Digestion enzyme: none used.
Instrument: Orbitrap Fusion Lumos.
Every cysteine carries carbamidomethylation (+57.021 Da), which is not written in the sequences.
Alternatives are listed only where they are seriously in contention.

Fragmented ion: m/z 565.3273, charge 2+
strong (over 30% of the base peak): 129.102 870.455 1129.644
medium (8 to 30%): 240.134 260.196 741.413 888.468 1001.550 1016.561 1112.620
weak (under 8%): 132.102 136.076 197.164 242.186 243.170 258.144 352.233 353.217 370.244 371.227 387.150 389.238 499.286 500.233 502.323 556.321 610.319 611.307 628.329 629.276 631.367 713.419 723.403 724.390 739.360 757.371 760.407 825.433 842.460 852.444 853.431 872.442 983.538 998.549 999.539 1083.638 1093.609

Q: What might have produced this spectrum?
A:
* KLQEEIEKI, 99%

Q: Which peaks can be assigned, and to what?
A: 132.102 [y1], 240.134 [int(EK-H2O)], 242.186 [b2], 243.170 [y2-NH3], 258.144 [int(EK)], 260.196 [y2], 352.233 [b3-H2O], 353.217 [b3-NH3], 370.244 [b3], 371.227 [y3-H2O], 387.150 [int(QEE)], 389.238 [y3], 499.286 [b4], 500.233 [int(LQEE)], 502.323 [y4], 556.321 [precursor-H2O^2], 610.319 [b5-H2O], 611.307 [b5-NH3], 628.329 [b5], 631.367 [y5], 713.419 [a6], 723.403 [b6-H2O], 724.390 [b6-NH3], 741.413 [b6], 760.407 [y6], 842.460 [a7], 852.444 [b7-H2O], 853.431 [b7-NH3], 870.455 [b7], 888.468 [y7], 983.538 [y8-H2O], 998.549 [b8], 1001.550 [y8], 1129.644 [precursor]

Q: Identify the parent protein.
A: GRIP and coiled-coil domain-containing protein 2 (GCC2, Q8IWJ2, Homo sapiens), residues 182 to 190.